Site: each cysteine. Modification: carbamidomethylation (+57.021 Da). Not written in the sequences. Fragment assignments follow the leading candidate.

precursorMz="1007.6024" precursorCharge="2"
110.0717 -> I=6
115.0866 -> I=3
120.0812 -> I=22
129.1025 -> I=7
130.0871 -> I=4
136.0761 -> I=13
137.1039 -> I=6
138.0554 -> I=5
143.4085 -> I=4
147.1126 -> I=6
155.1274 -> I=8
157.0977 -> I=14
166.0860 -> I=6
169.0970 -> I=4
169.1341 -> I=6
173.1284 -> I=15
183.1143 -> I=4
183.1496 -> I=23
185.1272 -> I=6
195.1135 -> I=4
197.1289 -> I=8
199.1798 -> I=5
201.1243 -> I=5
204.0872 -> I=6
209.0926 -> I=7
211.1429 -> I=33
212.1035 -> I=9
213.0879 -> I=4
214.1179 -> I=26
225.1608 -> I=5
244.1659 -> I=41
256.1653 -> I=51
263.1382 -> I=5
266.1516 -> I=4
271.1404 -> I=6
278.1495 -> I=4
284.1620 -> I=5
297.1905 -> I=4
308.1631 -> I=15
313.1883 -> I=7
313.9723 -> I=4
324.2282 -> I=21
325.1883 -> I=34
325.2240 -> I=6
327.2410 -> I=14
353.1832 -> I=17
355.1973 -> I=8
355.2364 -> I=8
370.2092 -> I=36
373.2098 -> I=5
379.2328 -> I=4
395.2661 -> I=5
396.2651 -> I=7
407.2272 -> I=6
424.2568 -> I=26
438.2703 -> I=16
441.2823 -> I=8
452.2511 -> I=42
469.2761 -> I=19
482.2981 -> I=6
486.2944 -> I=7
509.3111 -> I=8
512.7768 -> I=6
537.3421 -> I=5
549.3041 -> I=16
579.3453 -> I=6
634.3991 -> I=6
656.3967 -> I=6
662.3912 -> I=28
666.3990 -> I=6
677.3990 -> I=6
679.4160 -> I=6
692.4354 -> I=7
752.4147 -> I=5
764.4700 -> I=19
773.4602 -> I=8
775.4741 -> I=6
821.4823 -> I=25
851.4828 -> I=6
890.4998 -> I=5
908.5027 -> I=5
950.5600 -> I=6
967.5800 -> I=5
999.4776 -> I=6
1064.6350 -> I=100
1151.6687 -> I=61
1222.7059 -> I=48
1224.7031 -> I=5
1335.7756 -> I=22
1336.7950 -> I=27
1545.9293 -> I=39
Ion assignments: 129.1025 is a2, 130.0871 is y1-NH3, 147.1126 is y1, 157.0977 is b2, 183.1496 is internal-PI-CO, 185.1272 is internal-LA, 195.1135 is internal-PP, 211.1429 is internal-PI, 212.1035 is internal-NP, 214.1179 is internal-VN, 244.1659 is y2, 256.1653 is b3, 313.1883 is internal-VVN, 324.2282 is internal-PIL, 325.1883 is internal-NPI, 327.2410 is a4, 353.1832 is internal-ASPP, 355.1973 is y3-H2O, 355.2364 is b4, 370.2092 is internal-GVVN, 373.2098 is y3, 395.2661 is internal-PILA, 424.2568 is internal-VNPI, 438.2703 is internal-NPIL, 441.2823 is a5, 452.2511 is b5-NH3, 469.2761 is b5, 482.2981 is internal-PILAS, 486.2944 is y4, 549.3041 is b6-NH3, 656.3967 is y6, 662.3912 is b7-NH3, 679.4160 is b7, 764.4700 is y15-H2O^2, 773.4602 is y15^2, 775.4741 is b8-NH3, 821.4823 is y16-H2O^2, 950.5600 is b10, 967.5800 is y9, 1064.6350 is y10, 1151.6687 is y11, 1222.7059 is y12, 1335.7756 is y13, 1545.9293 is y15
Likeliest peptide: VGVVNPILASPPTLGLLEPK (99%)
Modifications: none
Molecular formula: C94H160N22O26
Calculated mass: 2013.1874 Da
Precursor mass error: +1.4 ppm
Bonds covered: 14 of 19
Protein: Poly(U)-binding-splicing factor PUF60 (PUF60, Q9UHX1)
Protein positions: 397-416
Organism: Homo sapiens
Neutral mass: 2013.190 Da

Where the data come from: Organism(s): Homo sapiens. Sample conditions: material: formalin-fixed paraffin-embedded tumor tissue; clinical group: diffuse large B-cell lymphoma; mixed: patient tumor and super-SILAC cell line standard; extract: tryptic peptides, strong anion exchange fractionation. Fragmentation technique: HCD.